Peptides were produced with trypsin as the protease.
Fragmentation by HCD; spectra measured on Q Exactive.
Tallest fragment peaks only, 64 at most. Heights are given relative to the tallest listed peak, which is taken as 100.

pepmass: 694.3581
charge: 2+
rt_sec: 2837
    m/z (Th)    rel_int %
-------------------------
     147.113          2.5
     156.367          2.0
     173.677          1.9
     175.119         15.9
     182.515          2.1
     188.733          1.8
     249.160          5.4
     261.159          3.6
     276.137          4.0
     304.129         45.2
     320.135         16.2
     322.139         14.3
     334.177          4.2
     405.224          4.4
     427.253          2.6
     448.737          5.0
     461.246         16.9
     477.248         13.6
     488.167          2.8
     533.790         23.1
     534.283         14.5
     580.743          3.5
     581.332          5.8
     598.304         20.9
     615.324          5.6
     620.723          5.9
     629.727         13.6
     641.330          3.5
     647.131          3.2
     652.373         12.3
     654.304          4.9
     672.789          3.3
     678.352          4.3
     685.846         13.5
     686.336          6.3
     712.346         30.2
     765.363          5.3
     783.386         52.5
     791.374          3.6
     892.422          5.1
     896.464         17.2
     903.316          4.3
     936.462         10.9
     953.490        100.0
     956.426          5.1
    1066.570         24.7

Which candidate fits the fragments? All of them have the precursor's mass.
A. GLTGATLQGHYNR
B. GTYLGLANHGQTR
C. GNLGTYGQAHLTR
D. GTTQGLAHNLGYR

Choice B, GTYLGLANHGQTR.

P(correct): 0.99
Peak assignments: 175.12 y1, 461.25 y4, 598.30 y5, 712.35 y6, 783.39 y7, 896.46 y8, 448.74 y8++, 953.49 y9, 477.25 y9++, 1066.57 y10, 533.79 y10++, 615.32 y11++, 322.14 b3, 936.46 y9-NH3, 304.13 b3-H2O, 685.85 parent-NH3++, 334.18 internal-YLG